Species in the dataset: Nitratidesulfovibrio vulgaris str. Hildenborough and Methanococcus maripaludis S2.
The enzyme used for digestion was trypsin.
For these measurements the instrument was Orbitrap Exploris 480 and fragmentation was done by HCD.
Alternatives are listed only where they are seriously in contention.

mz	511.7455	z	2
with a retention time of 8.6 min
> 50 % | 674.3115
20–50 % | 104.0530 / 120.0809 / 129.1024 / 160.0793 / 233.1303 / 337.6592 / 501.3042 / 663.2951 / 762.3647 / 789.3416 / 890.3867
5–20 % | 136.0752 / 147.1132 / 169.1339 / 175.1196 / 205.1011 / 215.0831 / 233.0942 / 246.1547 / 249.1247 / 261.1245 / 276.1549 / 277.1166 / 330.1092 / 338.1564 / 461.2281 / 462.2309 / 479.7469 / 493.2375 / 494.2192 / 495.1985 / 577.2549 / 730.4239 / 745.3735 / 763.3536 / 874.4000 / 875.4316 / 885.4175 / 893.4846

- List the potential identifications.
  M[+15.9949]IVSDGEGAK
Confidence: 99%

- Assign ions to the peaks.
  147.1132 = y1; 461.2281 = y5; 663.2951 = y7; 762.3647 = y8; 875.4316 = y9; 261.1245 = b2; 129.1024 = y1-H2O; 233.1303 = a2; 479.7469 = prec-CH4SO²⁺; 104.0530 = imm M
Likely co-fragmented peptide: MTDPDSEAR (2+, m/z 511.22): 175.1196 = y1; 233.0942 = b2; 246.1547 = y2; 462.2309 = y4; 577.2549 = y5; 674.3115 = y6; 890.3867 = y8